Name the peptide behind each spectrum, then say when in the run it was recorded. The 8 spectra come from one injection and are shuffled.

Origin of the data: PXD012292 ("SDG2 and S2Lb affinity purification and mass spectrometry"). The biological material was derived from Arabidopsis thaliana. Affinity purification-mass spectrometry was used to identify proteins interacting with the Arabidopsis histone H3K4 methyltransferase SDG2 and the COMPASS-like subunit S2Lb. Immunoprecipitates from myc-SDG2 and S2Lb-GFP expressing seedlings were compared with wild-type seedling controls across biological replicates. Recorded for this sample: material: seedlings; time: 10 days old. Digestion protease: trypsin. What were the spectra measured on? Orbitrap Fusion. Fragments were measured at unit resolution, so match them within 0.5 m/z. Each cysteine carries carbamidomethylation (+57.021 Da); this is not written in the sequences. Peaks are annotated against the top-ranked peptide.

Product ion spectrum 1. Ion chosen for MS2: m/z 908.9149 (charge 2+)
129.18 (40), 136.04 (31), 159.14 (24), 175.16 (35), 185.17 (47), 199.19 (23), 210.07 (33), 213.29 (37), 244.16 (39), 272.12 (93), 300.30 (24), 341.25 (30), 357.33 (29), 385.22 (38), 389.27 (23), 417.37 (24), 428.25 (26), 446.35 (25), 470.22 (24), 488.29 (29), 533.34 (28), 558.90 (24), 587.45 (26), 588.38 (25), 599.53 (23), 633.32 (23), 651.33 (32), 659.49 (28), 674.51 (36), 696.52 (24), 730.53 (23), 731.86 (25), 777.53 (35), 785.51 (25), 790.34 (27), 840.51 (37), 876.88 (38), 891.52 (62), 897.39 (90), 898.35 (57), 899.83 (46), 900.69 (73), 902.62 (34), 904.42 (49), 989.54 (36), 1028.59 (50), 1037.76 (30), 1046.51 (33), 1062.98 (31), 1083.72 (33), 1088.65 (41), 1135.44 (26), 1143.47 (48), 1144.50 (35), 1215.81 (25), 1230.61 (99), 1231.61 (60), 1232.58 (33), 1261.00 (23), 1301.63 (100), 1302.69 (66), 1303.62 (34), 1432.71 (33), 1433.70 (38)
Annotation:
* 175.16 = y1 +R
* 389.27 = y3 +TL
* 533.34 = y5 +GS
* 696.52 = y6 +Y
* 840.51 = y8 +GS
* 897.39 = y9 +G
* 1028.59 = y10 +M
* 1143.47 = y11 +D
* 1230.61 = y12 +S
* 1301.63 = y13 +A
* 651.33 = y13^2
* 1432.71 = y14 +M
* 272.12 = b3 +DGV
* 385.22 = b4 +L
* 587.45 = b6 +MA
* 244.16 = a3
* 357.33 = a4
* 488.29 = a5
* 899.83 = parent-H2O^2
* 136.04 = immonium Y
* 898.35 = y9 iso1
* 1144.50 = y11 iso1
* 1231.61 = y12 iso1
* 1302.69 = y13 iso1
Best candidate: DGVLMASDMGGSYGSTLR
Certainty: secure
Other candidates: none found
RT (min): 69.2

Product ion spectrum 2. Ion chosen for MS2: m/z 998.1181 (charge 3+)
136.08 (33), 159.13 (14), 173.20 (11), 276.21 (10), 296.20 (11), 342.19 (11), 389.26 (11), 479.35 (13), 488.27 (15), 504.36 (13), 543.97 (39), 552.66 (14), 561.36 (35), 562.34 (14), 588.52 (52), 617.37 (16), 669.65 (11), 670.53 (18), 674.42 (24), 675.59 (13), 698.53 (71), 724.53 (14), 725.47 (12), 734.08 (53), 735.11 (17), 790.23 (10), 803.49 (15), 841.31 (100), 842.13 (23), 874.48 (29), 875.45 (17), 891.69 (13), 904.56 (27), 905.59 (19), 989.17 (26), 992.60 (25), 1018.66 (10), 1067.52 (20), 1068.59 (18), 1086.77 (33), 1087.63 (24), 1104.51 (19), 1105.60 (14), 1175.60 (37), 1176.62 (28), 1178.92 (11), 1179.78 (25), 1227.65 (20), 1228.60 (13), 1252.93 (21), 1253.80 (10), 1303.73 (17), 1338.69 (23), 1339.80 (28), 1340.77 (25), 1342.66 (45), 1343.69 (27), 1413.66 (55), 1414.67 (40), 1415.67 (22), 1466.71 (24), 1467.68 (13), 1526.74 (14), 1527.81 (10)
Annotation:
* 276.21 = y2 +EK
* 389.26 = y3 +L
* 504.36 = y4 +D
* 561.36 = y5 +G
* 674.42 = y6 +L
* 803.49 = y7 +E
* 904.56 = y8 +T
* 1067.52 = y9 +Y
* 1227.65 = y10 +C
* 1342.66 = y11 +D
* 1413.66 = y12 +A
* 1526.74 = y13 +I
* 617.37 = b5
* 874.48 = b8 +SGI
* 488.27 = b9^2 +T
* 1104.51 = b10 +E
* 1175.60 = b11 +A
* 588.52 = b11^2
* 1338.69 = b12 +Y
* 698.53 = b13^2 +G
* 1466.71 = b14 +A
* 734.08 = b14^2
* 1179.78 = y22-H2O^2
* 1086.77 = b20-H2O^2
* 136.08 = immonium Y
* 562.34 = y5 iso1
* 675.59 = y6 iso1
* 875.45 = b8 iso1
* 905.59 = y8 iso1
* 1105.60 = b10 iso1
* 1176.62 = b11 iso1
* 1228.60 = y10 iso1
* 1343.69 = y11 iso1
* 1414.67 = y12 iso1
* 1467.68 = b14 iso1
* 1527.81 = y13 iso1
Best candidate: RESEDSGITEAYGAIADCYTELGDLEK
Certainty: secure
Other candidates: none found
RT (min): 85.2

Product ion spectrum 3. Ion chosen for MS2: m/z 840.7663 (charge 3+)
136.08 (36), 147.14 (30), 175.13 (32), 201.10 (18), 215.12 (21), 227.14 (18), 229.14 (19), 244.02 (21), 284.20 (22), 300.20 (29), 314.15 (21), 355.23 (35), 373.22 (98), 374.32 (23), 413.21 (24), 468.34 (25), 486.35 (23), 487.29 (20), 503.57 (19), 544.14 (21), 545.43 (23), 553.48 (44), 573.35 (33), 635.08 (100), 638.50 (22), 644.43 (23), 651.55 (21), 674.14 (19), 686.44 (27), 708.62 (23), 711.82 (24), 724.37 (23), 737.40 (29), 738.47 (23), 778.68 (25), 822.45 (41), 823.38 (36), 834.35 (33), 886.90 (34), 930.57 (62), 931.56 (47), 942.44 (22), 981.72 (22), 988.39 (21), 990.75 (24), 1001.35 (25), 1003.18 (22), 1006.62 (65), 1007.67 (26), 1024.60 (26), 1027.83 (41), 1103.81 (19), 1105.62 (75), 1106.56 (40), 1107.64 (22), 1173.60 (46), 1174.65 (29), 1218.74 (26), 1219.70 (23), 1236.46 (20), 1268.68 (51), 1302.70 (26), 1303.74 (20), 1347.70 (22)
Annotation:
* 147.14 = y1 +K
* 373.22 = y3 +PE
* 486.35 = y4 +L
* 573.35 = y5 +S
* 686.44 = y6 +I
* 930.57 = y8 +ED
* 1173.60 = y11 +GSV
* 1302.70 = y12 +E
* 708.62 = y13^2 +I
* 822.45 = y15^2 +EV
* 300.20 = b3 +ANN
* 413.21 = b4 +L
* 1006.62 = b9
* 1105.62 = b10 +V
* 553.48 = b10^2
* 1218.74 = b11 +I
* 1347.70 = b12 +E
* 355.23 = y3-H2O
* 468.34 = y4-H2O
* 737.40 = b14-H2O^2
* 374.32 = y3 iso1
* 931.56 = y8 iso1
* 1007.67 = b9 iso1
* 1106.56 = b10 iso1
* 1174.65 = y11 iso1
* 1219.70 = b11 iso1
* 1303.74 = y12 iso1
Best candidate: ANNLDHIVEVIEGSVEDISLPEK
Certainty: secure
Other candidates: none found
RT (min): 106.8

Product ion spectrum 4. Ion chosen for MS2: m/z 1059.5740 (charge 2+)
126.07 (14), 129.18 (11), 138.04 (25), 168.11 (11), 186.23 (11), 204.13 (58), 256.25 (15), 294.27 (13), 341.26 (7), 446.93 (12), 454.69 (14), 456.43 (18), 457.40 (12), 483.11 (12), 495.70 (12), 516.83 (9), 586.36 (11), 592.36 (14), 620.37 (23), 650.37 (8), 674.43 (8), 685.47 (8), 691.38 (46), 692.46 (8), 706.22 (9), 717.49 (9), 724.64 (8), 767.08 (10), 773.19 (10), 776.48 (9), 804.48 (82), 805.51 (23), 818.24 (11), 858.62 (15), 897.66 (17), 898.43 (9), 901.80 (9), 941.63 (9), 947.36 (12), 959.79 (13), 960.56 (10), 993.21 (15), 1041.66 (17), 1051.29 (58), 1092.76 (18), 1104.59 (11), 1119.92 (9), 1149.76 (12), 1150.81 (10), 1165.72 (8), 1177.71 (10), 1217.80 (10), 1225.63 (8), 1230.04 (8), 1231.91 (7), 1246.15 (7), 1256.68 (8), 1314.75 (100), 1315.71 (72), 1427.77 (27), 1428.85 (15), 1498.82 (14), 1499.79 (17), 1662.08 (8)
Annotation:
* 294.27 = y2 +FK
* 586.36 = y4 +EY
* 685.47 = y5 +V
* 941.63 = y7 +QQ
* 1104.59 = y8 +Y
* 1314.75 = y10 +PL
* 1427.77 = y11 +I
* 1498.82 = y12 +A
* 256.25 = b3 +AAL
* 620.37 = b6 +LNH
* 691.38 = b7 +A
* 804.48 = b8 +I
* 1177.71 = b11 +PLY
* 717.49 = b13^2 +QQ
* 767.08 = b14^2 +V
* 129.18 = y1-H2O
* 126.07 = b2-NH3
* 674.43 = b7-NH3
* 341.26 = a4
* 592.36 = a6
* 776.48 = a8
* 692.46 = b7 iso1
* 805.51 = b8 iso1
* 1315.71 = y10 iso1
* 1428.85 = y11 iso1
Best candidate: AALLNHAIPLYQQVEYFK
Certainty: secure
Other candidates: none found
RT (min): 73.0

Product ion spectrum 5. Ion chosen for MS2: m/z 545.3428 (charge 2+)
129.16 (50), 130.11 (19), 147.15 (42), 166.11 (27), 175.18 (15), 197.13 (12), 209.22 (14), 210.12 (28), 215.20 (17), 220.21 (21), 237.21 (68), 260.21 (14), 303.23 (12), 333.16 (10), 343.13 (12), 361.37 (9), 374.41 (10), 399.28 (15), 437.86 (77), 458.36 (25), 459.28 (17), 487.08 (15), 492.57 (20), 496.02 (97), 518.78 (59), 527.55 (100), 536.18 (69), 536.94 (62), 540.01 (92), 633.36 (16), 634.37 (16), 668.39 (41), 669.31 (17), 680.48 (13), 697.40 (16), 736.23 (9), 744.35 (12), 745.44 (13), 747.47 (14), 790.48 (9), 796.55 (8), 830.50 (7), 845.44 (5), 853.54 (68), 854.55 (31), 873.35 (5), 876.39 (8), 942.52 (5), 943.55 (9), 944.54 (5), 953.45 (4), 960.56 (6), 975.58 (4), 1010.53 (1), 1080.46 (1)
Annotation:
* 147.15 = y1 +K
* 260.21 = y2 +I
* 361.37 = y3 +T
* 458.36 = y4 +P
* 668.39 = y6 +PL
* 796.55 = y7 +K
* 853.54 = y8 +G
* 496.02 = y9^2 +H
* 237.21 = b2 +VH
* 830.50 = b8
* 943.55 = b9 +I
* 129.16 = y1-H2O
* 209.22 = a2
* 536.18 = parent-H2O^2
* 669.31 = y6 iso1
* 854.55 = y8 iso1
* 944.54 = b9 iso1
Best candidate: VHGKPLPTIK
Certainty: secure
Other candidates: none found
RT (min): 17.8

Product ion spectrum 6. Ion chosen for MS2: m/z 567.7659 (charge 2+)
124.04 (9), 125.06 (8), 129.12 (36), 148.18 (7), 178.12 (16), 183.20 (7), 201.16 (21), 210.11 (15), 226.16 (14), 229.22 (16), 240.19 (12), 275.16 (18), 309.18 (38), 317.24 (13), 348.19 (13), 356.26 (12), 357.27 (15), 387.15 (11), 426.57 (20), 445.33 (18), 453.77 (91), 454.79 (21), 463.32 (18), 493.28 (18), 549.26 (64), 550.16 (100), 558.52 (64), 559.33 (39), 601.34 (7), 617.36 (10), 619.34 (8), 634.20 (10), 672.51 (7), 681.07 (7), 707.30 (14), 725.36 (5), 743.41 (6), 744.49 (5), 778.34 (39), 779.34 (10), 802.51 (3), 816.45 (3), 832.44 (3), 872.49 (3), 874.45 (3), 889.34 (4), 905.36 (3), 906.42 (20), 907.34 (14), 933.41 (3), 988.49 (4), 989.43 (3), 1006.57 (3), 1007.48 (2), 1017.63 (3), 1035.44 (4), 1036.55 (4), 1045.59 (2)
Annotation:
* 348.19 = y3 +SNK
* 463.32 = y4 +D
* 707.30 = y6 +ED
* 778.34 = y7 +A
* 906.42 = y8 +K
* 453.77 = y8^2
* 1035.44 = y9 +E
* 229.22 = b2 +VE
* 357.27 = b3 +K
* 672.51 = b6 +AED
* 874.45 = b8 +DS
* 988.49 = b9 +N
* 129.12 = y1-H2O
* 889.34 = y8-NH3
* 201.16 = a2
* 558.52 = parent-H2O^2
* 779.34 = y7 iso1
* 907.34 = y8 iso1
* 989.43 = b9 iso1
Best candidate: VEKAEDDSNK
Certainty: secure
Other candidates: none found
RT (min): 14.0

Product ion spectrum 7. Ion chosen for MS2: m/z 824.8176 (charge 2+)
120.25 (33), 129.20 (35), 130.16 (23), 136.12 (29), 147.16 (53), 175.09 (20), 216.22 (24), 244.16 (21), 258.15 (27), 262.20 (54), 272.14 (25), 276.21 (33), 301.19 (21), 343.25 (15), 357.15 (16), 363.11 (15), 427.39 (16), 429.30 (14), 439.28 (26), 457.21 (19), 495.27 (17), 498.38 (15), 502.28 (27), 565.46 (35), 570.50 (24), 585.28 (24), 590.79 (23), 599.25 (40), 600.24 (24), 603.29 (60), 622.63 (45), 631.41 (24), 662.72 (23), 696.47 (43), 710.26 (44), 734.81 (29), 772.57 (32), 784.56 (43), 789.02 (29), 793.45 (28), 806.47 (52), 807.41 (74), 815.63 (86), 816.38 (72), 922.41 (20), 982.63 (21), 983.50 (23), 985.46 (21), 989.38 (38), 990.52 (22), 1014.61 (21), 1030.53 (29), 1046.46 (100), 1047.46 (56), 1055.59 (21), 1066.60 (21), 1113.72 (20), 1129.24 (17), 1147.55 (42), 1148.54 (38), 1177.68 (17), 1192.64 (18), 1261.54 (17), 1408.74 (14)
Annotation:
* 147.16 = y1 +K
* 276.21 = y2 +E
* 439.28 = y3 +Y
* 599.25 = y4 +C
* 989.38 = y7 +M[Oxidation]DQ
* 495.27 = y7^2
* 1046.46 = y8 +G
* 1147.55 = y9 +T
* 1261.54 = y10 +N
* 631.41 = y10^2
* 1408.74 = y11 +F
* 502.28 = b4
* 603.29 = b5 +T
* 807.41 = b7 +GM[Oxidation]
* 922.41 = b8 +D
* 129.20 = y1-H2O
* 258.15 = y2-H2O
* 585.28 = b5-H2O
* 815.63 = parent-H2O^2
* 120.25 = immonium F
* 136.12 = immonium Y
* 990.52 = y7 iso1
* 1047.46 = y8 iso1
Best candidate: [Gln->pyro-Glu]-QEFNTGM[Oxidation]DQCYEK
Certainty: secure
Other candidates: none found
RT (min): 45.8

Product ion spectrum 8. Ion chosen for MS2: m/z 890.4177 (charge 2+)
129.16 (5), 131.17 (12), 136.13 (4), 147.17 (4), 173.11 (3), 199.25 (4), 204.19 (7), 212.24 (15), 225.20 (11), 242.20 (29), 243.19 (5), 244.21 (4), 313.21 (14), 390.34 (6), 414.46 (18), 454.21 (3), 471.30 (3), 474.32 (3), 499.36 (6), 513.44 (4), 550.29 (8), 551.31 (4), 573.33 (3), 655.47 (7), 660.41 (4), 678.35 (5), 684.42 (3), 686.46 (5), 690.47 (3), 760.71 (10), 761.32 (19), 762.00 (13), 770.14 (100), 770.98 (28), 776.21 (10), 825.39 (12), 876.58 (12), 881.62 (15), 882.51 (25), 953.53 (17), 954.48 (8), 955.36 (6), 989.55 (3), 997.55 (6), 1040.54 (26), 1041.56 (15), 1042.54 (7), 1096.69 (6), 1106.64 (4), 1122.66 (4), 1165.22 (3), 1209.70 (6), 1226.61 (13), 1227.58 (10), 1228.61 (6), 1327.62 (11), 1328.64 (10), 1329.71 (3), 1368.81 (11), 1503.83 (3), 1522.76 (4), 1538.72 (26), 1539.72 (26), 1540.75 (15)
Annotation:
* 147.17 = y1 +K
* 204.19 = y2 +G
* 390.34 = y3 +W
* 550.29 = y4 +C
* 678.35 = y5 +Q
* 825.39 = y6 +F
* 953.53 = y8 +GA
* 1040.54 = y9 +S
* 1226.61 = y10 +W
* 1327.62 = y11 +T
* 1538.72 = y13 +PN
* 770.14 = y13^2
* 242.20 = b2 +IQ
* 129.16 = y1-H2O
* 660.41 = y5-H2O
* 1209.70 = y10-NH3
* 655.47 = y11-H2O^2
* 225.20 = b2-NH3
* 881.62 = parent-H2O^2
* 551.31 = y4 iso1
* 954.48 = y8 iso1
* 1041.56 = y9 iso1
* 1227.58 = y10 iso1
* 1328.64 = y11 iso1
* 1539.72 = y13 iso1
Best candidate: IQPNTWSGAFQCWGK
Certainty: secure
Other candidates: none found
RT (min): 68.2